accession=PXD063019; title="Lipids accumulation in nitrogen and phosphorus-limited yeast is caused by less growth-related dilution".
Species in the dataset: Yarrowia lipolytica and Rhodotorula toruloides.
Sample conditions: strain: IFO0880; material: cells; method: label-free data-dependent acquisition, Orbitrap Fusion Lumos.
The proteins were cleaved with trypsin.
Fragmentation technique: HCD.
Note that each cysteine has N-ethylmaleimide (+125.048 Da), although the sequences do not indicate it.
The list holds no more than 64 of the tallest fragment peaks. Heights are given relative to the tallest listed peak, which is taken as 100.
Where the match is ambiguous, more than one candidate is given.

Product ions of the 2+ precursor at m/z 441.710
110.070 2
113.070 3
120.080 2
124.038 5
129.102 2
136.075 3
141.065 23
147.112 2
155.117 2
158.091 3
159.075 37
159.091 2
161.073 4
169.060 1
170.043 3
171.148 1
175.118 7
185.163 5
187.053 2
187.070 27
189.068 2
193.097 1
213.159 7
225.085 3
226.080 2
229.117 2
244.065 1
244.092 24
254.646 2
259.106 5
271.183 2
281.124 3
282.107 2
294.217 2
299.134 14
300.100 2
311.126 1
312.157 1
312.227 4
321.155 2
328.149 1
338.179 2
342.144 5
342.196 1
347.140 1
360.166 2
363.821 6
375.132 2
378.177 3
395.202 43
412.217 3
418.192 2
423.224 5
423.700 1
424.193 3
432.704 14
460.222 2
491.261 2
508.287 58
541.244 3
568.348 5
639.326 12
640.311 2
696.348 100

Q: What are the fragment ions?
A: Y immonium at 136.08 | y1-NH3 at 158.09 | a2 at 159.08 | int. GM-CO at 161.07 | b2-H2O at 169.06 | y1 at 175.12 | b2 at 187.07 | int. GM at 189.07 | b3-H2O at 226.08 | b3 at 244.09 | y4^2 at 254.65 | y2-NH3 at 321.16 | y2 at 338.18 | a4 at 347.14 | b4 at 375.13 | y3-NH3 at 378.18 | y3 at 395.20 | p-H2O^2 at 432.70 | y4-NH3 at 491.26 | y4 at 508.29 | y5 at 639.33 | y6 at 696.35

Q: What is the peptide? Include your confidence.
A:
1. GEGMLGYR (0.99)

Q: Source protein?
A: RHTO0S32e00584g1_1 (RHTO0S_32e00584g, A0A061BIC0, Rhodotorula toruloides), residues 1102 to 1109; the same sequence is also encoded elsewhere (other genes: 2).

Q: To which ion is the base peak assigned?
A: The peak at m/z 696.348 comes from y6, that is, the last 6 residues (GMLGYR), charge 1+.